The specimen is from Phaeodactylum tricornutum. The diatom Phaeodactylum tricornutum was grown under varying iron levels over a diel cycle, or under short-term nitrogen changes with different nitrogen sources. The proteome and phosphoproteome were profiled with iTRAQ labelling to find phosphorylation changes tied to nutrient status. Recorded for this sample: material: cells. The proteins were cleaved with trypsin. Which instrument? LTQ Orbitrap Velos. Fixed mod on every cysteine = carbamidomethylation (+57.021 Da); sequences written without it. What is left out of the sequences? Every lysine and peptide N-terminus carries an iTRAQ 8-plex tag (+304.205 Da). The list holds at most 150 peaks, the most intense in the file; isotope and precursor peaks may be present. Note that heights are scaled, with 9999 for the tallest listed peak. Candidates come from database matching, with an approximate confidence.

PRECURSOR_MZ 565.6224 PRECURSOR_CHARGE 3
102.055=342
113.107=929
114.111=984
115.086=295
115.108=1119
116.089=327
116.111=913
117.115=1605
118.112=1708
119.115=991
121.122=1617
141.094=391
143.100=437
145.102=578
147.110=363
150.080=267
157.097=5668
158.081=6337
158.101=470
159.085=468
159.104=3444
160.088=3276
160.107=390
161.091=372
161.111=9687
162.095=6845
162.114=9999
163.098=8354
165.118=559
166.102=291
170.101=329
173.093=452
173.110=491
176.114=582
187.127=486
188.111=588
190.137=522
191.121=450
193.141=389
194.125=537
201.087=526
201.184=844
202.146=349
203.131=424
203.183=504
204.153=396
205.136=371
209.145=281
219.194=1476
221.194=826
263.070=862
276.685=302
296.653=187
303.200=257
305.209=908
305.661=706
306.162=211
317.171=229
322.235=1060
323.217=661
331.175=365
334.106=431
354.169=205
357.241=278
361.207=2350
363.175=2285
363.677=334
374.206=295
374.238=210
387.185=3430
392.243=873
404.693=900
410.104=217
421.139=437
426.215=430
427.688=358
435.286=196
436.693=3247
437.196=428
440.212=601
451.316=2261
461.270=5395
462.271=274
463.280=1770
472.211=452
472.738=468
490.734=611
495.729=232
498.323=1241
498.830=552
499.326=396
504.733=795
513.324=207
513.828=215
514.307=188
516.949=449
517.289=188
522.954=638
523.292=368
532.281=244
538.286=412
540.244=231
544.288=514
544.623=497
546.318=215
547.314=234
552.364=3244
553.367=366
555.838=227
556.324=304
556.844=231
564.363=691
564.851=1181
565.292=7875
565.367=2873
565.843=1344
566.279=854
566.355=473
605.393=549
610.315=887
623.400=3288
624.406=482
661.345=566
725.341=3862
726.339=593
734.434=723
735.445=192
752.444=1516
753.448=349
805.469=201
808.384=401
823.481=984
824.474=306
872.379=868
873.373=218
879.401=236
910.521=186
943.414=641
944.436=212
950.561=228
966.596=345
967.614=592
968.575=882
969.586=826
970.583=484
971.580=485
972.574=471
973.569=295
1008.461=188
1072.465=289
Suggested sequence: SAM[Oxidation]DM[Oxidation]AEATK - 99%
Modifications: oxidation on M3 and oxidation on M5
Calculated mass: 1693.8476 Da
Mass error: -1.3 ppm
Matched intensity: 23%
Source protein: Xrn1 N-terminal domain-containing protein (PTTT1_LOCUS3964, A0A8J9SY97)
Position in protein: 31-40
Observed mass: 1693.845 Da
Assignments: y1 (451.316) | y2 (552.364) | y2(2+) (276.685) | y3 (623.400) | y4 (752.444) | y5 (823.481) | b1 (392.243) | b2 (463.280) | b3 (610.315) | b4 (725.341) | b5 (872.379) | b6 (943.414) | b7 (1072.465) | y3-H2O (605.393) | y3-H2O(2+) (303.200) | y4-H2O (734.434) | y5-H2O (805.469) | b3-CH4SO (546.318) | b4-CH4SO (661.345) | b5-CH4SO (808.384) | b7-CH4SO (1008.461) | a2 (435.286) | p-CH4SO(3+) (544.288) | immonium E (102.055) | cleaved tag (305.209) | reporter ion (113.107) | reporter ion (114.111) | reporter ion (115.108) | reporter ion (116.111) | reporter ion (117.115) | reporter ion (118.112) | reporter ion (119.115) | reporter ion (121.122) | p-CH4SO(3+) iso1 (544.623) | y2 iso1 (553.367) | y3 iso1 (624.406) | b4 iso1 (726.339) | y4 iso1 (753.448)